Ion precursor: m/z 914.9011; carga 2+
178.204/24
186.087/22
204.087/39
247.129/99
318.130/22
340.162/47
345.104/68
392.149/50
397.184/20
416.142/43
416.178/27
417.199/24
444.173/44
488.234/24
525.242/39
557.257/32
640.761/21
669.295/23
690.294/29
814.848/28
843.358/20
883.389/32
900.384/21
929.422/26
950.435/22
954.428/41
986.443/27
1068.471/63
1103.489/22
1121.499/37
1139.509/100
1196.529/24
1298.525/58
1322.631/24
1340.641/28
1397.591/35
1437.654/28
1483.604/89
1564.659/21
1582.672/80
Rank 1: GGAPGGQGSSSGPAAGGDDVID
How sure: 0.99
Alternative assignments: -
PTMs: none; Formula: C72H113N23O33; Precursor mass error: +0.3 ppm; Matched intensity: 56%; Bond coverage: 12 of 21; From protein: Uncharacterized protein (LOC112284738, A0A2K1KBS1)
Identified fragments: 1139.509 b15+ | 247.129 y2+ | 1483.604 b19+ | 1582.672 b20+ | 345.104 internal GGDD | 1068.471 b14+ | 340.162 b5+ | 525.242 b7+ | 1121.499 b15-H2O+ | 690.294 y7+ | 986.443 y11+ | 929.422 y10+ | 1196.529 b16+ | 669.295 b9+ | 186.087 b3+ | 900.384 b12+ | 1564.659 b20-H2O+ | 843.358 b11+ | 397.184 b6+
Another precursor seems to contribute: STEVAPAHQAGSSVDTSLA, charge 2, m/z 914.44; its peaks: 318.130 b3+ | 417.199 b4+ | 488.234 b5+ | 1322.631 b14+ | 1340.641 y14+ | 1437.654 b15+

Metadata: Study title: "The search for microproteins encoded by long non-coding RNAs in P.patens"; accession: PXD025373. Taxonomy: Physcomitrium patens. Sample conditions: material: gametophore; extract: endogenous peptides. Which protease was used? None; the peptides were measured undigested. Fragmentation was carried out by HCD, with Q Exactive HF as the instrument.